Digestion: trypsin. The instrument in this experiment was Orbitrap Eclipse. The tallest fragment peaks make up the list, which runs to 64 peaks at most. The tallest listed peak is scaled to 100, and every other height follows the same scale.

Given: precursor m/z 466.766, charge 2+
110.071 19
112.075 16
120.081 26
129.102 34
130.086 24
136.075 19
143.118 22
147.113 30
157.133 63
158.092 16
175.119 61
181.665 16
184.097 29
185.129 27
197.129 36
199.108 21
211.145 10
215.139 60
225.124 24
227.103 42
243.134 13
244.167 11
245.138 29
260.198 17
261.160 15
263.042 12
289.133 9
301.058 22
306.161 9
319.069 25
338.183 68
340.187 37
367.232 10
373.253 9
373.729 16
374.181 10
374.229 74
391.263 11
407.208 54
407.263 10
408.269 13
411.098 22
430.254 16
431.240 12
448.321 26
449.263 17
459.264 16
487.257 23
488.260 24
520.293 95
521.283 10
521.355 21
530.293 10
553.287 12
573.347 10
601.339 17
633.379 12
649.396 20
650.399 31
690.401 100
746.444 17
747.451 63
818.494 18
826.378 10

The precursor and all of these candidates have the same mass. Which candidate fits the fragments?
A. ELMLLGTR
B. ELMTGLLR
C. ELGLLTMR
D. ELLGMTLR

Option C.

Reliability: 99%
Peak assignments: 175.119 -> y1, 306.161 -> y2, 407.208 -> y3, 520.293 -> y4, 633.379 -> y5, 690.401 -> y6, 243.134 -> b2, 158.092 -> y1-17, 289.133 -> y2-17, 225.124 -> b2-18, 215.139 -> a2, 459.264 -> int. LLTM